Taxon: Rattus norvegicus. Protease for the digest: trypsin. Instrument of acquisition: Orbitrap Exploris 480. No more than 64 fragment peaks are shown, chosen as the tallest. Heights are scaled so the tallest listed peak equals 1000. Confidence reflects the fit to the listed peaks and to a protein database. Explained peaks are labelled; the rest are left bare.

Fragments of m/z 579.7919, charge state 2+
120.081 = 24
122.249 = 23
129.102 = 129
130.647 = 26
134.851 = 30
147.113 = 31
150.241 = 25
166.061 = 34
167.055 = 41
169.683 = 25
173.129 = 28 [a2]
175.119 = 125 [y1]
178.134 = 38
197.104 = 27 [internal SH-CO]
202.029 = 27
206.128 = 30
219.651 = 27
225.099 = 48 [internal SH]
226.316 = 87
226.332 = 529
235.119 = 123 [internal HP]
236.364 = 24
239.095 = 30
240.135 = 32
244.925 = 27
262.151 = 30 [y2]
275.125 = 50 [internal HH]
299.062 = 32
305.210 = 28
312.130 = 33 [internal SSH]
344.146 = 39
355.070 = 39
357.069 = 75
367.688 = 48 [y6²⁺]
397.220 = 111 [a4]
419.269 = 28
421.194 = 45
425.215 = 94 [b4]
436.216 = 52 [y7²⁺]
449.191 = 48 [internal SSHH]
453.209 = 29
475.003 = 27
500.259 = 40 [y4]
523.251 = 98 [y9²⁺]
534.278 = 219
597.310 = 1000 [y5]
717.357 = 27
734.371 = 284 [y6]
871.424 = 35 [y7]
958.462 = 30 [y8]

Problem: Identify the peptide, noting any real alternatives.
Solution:
* ISSHHPHTSR (secure)